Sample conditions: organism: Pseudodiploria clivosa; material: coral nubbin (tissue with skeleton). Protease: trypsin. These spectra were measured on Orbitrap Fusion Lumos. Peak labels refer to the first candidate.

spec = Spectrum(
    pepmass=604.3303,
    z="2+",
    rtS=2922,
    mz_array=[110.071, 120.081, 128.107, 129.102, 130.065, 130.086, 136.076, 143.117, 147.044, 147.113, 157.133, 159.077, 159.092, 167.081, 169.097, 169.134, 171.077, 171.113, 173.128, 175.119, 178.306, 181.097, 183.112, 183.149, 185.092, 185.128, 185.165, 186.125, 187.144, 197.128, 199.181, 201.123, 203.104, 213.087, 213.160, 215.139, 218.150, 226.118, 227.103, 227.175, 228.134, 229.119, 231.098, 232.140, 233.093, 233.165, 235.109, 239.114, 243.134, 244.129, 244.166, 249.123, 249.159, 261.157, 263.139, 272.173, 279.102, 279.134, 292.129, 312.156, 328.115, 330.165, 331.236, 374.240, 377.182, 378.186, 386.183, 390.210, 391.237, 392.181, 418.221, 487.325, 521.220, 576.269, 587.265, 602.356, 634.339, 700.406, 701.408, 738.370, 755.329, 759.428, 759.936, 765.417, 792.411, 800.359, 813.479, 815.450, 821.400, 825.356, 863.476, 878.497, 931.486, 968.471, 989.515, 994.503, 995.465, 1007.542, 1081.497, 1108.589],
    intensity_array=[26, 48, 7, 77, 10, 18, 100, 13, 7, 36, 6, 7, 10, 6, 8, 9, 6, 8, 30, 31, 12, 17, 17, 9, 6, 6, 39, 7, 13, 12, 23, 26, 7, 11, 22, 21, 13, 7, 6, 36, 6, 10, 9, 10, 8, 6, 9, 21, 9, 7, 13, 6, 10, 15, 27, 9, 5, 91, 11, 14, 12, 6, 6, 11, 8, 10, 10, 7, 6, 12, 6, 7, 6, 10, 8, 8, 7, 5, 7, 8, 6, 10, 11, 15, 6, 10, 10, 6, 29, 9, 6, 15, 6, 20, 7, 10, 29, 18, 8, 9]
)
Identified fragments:
129.102 → y1-H2O
130.086 → y1-NH3
136.076 → Imm-Y
147.113 → y1
173.128 → a2
183.112 → b2-H2O
201.123 → b2
244.129 → y2-NH3
261.157 → y2
312.156 → b3-H2O
330.165 → b3
374.240 → y3
392.181 → LYD internal
487.325 → y4
602.356 → y5
765.417 → y6
878.497 → y7
1007.542 → y8
1108.589 → y9
Best match: VTELYDLLNK
Probability: 0.99
Calculated mass: 1206.6496 Da
Precursor error: -2.9 ppm
Cleavages seen: 9 of 9
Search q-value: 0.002